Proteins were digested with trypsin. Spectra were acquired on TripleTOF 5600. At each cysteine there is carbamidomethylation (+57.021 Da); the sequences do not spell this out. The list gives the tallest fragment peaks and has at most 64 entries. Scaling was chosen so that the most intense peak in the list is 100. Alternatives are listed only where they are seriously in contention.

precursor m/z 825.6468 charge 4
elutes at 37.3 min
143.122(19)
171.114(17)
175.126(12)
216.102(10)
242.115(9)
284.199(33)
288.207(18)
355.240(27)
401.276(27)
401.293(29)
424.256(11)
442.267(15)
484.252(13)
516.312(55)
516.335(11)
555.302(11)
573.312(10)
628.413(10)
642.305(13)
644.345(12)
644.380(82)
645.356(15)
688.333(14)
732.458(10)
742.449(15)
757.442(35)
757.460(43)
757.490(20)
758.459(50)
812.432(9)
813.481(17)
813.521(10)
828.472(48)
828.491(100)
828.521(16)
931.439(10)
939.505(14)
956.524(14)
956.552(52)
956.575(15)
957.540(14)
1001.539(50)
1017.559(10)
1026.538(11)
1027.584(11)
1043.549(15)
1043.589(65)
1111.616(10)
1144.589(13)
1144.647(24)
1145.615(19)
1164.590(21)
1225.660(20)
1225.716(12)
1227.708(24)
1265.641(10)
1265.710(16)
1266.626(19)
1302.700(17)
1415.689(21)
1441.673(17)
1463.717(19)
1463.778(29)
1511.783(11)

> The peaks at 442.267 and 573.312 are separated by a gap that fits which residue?
The observed gap, 131.045, agrees with the residue mass of methionine (M), 131.040.

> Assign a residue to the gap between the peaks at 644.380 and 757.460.
The gap is 113.080, which matches leucine or isoleucine (L/I), residue mass 113.084.

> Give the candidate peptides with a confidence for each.
AVLASMDNENM(+15.99)HTPDIGGQGTTSQAIQDIIR
Chance of being right: 98%
Competing matches: nothing close

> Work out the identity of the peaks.
828.491: y7; 644.380: y5; 1043.589: y9; 516.312: y4; 956.552: y8; 757.460: y6; 284.199: b3; 401.293: y3; 355.240: b4; 1144.647: y10; 143.122: a2; 288.207: y2; 1302.700: y12; 171.114: b2; 442.267: b5; 688.333: b7; 1026.538: y9-NH3; 555.302: b6-H2O; 424.256: b5-H2O; 573.312: b6; 931.439: b9